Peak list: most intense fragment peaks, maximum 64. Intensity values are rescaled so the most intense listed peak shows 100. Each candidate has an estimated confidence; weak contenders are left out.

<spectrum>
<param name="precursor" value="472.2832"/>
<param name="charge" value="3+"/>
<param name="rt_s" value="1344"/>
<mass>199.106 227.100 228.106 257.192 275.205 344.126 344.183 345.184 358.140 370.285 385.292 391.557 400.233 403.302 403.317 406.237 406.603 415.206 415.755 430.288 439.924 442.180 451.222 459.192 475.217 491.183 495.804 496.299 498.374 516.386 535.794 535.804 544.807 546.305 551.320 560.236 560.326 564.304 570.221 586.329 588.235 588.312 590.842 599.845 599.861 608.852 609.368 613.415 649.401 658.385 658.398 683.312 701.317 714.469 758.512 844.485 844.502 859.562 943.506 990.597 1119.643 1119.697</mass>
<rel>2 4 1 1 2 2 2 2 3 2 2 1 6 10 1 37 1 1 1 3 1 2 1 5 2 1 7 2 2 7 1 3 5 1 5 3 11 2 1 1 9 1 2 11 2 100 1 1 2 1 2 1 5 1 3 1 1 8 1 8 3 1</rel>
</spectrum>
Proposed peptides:
1) VVPEMTEILKKK, 99%
Formula: C64H115N15O18S; Calculated mass: 1413.8265 Da; Cleavages seen: 9 of 11; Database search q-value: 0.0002; Protein match: Electron transfer flavoprotein subunit alpha, mitochondrial (Etfa, Q99LC5); Protein positions: 322-333; Observed mass: 1413.828 Da
Fragment ions:
- y2, 275.205
- int. TEI, 344.183
- int. PEM, 358.140
- y3-H2O, 385.292
- y3, 403.302
- y10(3+), 406.237
- y7(2+), 430.288
- int. PEMT, 459.192
- int. EMTE, 491.183
- y8(2+), 495.804
- y4-H2O, 498.374
- y4, 516.386
- y9-H2O(2+), 551.320
- y9(2+), 560.326
- int. PEMTE, 588.235
- y10-H2O(2+), 599.845
- y10(2+), 608.852
- y11(2+), 658.385
- int. PEMTEI, 701.317
- y6, 758.512
- y7, 859.562
- y8, 990.597
- y9, 1119.643

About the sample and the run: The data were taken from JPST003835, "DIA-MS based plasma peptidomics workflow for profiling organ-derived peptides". The sample was prepared from Mus musculus. Experimental condition: material: kidney; extract: endogenous peptide extract. The peptides under study were measured in the absence of a protease digestion step. The instrument used was timsTOF HT.